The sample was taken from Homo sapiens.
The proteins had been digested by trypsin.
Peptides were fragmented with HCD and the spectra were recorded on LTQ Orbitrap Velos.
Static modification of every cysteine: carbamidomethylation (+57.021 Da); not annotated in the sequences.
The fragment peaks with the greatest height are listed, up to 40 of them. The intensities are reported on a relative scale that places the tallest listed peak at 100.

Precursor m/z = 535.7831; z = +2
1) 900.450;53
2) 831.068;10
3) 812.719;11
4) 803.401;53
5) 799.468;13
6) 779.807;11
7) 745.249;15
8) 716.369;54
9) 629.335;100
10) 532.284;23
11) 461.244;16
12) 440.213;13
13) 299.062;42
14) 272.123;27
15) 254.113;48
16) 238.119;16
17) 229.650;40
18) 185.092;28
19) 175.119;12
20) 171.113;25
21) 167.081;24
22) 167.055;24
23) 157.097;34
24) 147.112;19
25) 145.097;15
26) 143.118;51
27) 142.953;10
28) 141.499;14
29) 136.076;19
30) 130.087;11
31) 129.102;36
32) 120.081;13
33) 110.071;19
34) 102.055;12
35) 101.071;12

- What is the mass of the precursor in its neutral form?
  Multiplying (m/z − 1.00728) by 2 gives a neutral mass of 1069.552 Da.

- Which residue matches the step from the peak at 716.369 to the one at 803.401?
  The gap comes to 87.032. The residue that fits is serine (S), residue mass 87.032.

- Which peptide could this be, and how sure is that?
  AVPSSPAGSAAR, very strong

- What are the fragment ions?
  y1: 175.119
y5: 461.244
y6: 532.284
y7: 629.335
y8: 716.369
y9: 803.401
y10: 900.450
b2: 171.113
a2: 143.118
int. PS-CO: 157.097
int. PS-H2O: 167.081
int. PS: 185.092
int. PSS-H2O: 254.113
int. PSS: 272.123
int. PSSPA: 440.213

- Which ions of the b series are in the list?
  b2.

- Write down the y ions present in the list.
  y1, y5, y6, y7, y8, y9 and y10.

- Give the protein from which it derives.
  Coiled-coil domain-containing protein 117 (CCDC117, Q8IWD4), residues 49 to 60.

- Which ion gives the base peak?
  The m/z 629.335 peak is y7, meaning the last 7 residues (PAGSAAR), charge 1+.